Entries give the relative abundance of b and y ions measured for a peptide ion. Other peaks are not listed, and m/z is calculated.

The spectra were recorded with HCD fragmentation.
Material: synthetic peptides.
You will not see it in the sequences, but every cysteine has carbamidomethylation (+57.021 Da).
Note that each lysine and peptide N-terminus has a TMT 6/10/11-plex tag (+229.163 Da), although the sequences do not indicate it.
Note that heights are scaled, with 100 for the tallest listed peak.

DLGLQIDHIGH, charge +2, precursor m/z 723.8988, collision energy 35
156.077 100 y1
213.098 45 y2
326.182 16 y3
345.197 26 b1
458.281 8 b2
463.241 9 y4
515.303 13 b3
561.311 50 b8²⁺
578.268 4 y5
617.853 7 b9²⁺
628.387 21 b4
646.364 11 b10²⁺
691.352 6 y6
756.445 29 b5
869.529 10 b6
984.556 59 b7
1121.615 10 b8
1234.699 1 b9

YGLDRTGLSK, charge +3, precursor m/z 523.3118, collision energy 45
376.276 42 y1
393.234 28 b1
417.737 8 b5²⁺
445.785 21 y6²⁺
450.255 60 b2
463.308 100 y2
468.261 2 b6²⁺
496.772 4 b7²⁺
503.298 1 y7²⁺
553.314 3 b8²⁺
559.840 2 y8²⁺
563.339 42 b3
576.392 16 y3
588.351 9 y9²⁺
596.830 4 b9²⁺
633.413 41 y4
678.366 70 b4
734.461 33 y5
992.536 3 b7
1005.589 1 y7
1192.652 2 b9

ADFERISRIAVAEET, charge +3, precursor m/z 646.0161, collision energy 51
120.066 50 y1
301.207 24 b1
416.234 100 b2
424.727 15 b5²⁺
481.269 2 b6²⁺
524.785 9 b7²⁺
563.303 26 b3
602.835 5 b8²⁺
622.852 5 y11²⁺
659.377 2 b9²⁺
687.373 8 y12²⁺
692.345 18 b4
694.896 1 b10²⁺
744.430 4 b11²⁺
975.511 1 y9
1048.562 3 b7
1088.595 2 y10

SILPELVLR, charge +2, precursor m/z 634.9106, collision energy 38
175.119 100 y1
288.203 10 y2
317.202 52 b1
363.729 1 y6²⁺
387.271 5 y3
430.286 64 b2
500.355 48 y4
543.370 98 b3
629.398 2 y5
640.423 2 b4
726.451 46 y6
769.466 70 b5
839.535 20 y7
882.550 43 b6
952.619 15 y8
981.618 21 b7
1094.702 9 b8

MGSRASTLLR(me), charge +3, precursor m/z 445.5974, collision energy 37
189.135 100 y1
302.219 24 y2
331.186 34 b4²⁺
361.211 19 b1
366.705 4 b5²⁺
415.303 33 y3
418.232 21 b2
459.280 3 y8²⁺
460.745 28 b7²⁺
487.791 17 y9²⁺
505.264 22 b3
516.350 28 y4
517.287 44 b8²⁺
573.829 29 b9²⁺
603.382 45 y5
674.420 43 y6
920.482 5 b7
1033.566 4 b8

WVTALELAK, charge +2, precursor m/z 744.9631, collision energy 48
376.276 42 y1
416.250 100 b1
447.313 30 y2
515.318 39 b2
560.397 15 y3
616.366 32 b3
687.403 24 b4
689.440 8 y4
800.487 10 b5
802.524 5 y5
873.561 2 y6
929.529 9 b6
974.608 2 y7

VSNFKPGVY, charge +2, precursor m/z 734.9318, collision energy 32
182.081 1 y1
281.150 2 y2
329.239 35 b1
416.271 11 b2
435.224 17 y4
517.824 100 b5²⁺
530.314 13 b3
566.350 4 b6²⁺
594.861 31 b7²⁺
644.395 58 b8²⁺
677.382 13 b4
792.482 10 y5
939.550 4 y6
1034.640 9 b5
1053.593 4 y7
1140.625 20 y8

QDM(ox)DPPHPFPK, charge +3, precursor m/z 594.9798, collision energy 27
359.228 4 y4²⁺
427.758 9 y5²⁺
473.256 2 b2
473.328 16 y2
476.284 2 y6²⁺
524.811 100 y7²⁺
533.745 12 b7²⁺
620.397 3 y3
655.805 3 b9²⁺
717.450 18 y4
735.318 36 b4
832.371 1 b5
1066.483 2 b7